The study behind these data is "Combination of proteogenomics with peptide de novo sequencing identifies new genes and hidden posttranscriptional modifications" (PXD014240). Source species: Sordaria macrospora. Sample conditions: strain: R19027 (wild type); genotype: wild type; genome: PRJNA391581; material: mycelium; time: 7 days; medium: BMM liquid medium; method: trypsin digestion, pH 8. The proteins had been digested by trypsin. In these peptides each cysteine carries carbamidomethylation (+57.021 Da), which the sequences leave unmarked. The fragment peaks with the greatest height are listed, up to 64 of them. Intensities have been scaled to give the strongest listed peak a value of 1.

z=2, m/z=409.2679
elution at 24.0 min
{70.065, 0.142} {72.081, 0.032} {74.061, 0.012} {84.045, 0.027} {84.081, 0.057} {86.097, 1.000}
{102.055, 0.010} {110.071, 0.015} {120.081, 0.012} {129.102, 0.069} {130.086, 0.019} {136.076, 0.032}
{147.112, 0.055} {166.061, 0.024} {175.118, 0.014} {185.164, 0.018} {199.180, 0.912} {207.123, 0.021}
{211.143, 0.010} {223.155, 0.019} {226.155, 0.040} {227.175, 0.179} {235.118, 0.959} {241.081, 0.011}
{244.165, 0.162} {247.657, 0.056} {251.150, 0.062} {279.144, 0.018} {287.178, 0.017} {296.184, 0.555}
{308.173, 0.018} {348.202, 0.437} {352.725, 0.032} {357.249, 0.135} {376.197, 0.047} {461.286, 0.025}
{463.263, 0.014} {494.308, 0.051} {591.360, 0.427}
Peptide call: LLPHIPK
Confidence in the match: 99%
Molecular formula: C40H68N10O8
Mass error: -1.1 ppm
Matched intensity: 95%
Protein's organism: Sordaria macrospora
Measured neutral mass: 816.521 Da
Residues the ladder does not order: none
Fragment annotation:
Imm-P	70.065
Imm-K-NH3	84.081
Imm-L/I	86.097
Imm-H	110.071
y1-H2O	129.102
y1-NH3	130.086
y1	147.112
a2	199.180
PH-CO internal	207.123
LP internal	211.143
HI-CO internal	223.155
y2-H2O	226.155
b2	227.175
PH internal	235.118
y2	244.165
y4(2+)	247.657
HI internal	251.150
y5(2+)	296.184
LPH internal	348.202
y6(2+)	352.725
y3	357.249
b4	461.286
y4	494.308
y5	591.360